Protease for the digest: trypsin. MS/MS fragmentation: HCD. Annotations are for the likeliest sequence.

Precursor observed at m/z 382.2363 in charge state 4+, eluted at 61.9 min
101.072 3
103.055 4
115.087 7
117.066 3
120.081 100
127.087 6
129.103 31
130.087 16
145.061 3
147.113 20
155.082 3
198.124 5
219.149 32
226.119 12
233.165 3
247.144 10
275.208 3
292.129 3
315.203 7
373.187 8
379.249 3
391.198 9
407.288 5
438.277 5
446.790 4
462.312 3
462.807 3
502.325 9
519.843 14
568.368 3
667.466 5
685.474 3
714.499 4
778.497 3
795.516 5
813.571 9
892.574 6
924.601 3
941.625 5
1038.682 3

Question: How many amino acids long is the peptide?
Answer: The peptide is 14 residues long.

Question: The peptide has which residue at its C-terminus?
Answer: That is lysine (K).

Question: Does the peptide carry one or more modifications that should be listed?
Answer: No.

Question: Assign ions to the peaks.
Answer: 147.113 = y1; 275.208 = y2; 714.499 = y6; 813.571 = y7; 407.288 = y7++; 941.625 = y8; 1038.682 = y9; 519.843 = y9++; 568.368 = y10++; 379.249 = y10+++; 247.144 = b2; 391.198 = b4; 129.103 = y1-H2O; 130.087 = y1-NH3; 924.601 = y8-NH3; 462.807 = y8-NH3++; 373.187 = b4-H2O; 219.149 = a2; 117.066 = int. SG-CO; 127.087 = int. GP-CO; 145.061 = int. SG; 155.082 = int. GP; 198.124 = int. PQ-CO; 226.119 = int. PQ; 101.072 = immonium Q; 120.081 = immonium F

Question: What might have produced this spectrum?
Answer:
#1 FVSGPPQVIRGLKK, very high

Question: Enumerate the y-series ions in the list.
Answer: y1, y2, y6, y7, y8, y9 and y10.

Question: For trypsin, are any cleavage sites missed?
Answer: 2: after R10 and K13.